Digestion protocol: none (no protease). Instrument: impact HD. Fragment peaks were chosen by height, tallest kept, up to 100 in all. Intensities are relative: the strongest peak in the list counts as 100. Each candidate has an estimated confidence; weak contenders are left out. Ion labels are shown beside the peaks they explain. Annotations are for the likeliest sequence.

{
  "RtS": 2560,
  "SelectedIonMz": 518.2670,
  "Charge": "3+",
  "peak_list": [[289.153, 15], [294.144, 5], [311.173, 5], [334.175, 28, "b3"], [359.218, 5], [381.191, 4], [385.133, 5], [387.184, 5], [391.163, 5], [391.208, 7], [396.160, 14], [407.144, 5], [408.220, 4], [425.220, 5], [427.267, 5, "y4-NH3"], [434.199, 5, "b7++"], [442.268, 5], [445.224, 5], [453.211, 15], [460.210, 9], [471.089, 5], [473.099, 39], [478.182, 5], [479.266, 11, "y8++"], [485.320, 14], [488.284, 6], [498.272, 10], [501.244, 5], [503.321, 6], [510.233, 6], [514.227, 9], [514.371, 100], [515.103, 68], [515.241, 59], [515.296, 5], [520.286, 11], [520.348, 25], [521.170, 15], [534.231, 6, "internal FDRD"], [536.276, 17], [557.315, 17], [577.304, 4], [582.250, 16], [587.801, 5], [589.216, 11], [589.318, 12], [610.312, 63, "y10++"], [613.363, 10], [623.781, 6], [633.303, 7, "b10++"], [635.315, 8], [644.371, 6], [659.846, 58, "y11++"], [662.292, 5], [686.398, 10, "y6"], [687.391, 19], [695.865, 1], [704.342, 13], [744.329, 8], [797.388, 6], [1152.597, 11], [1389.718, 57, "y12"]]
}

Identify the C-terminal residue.
L/I (leucine or isoleucine).

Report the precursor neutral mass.
M = (m/z − 1.00728) × 3 = 1551.779 Da.

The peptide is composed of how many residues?
13 residues.

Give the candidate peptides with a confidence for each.
YAVFDRDQNRVGL
Posterior probability: 0.99
Not ruled out: -

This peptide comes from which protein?
Cathepsin D (Cadr_000030493, A0A5N4BY99), residues 392 to 404.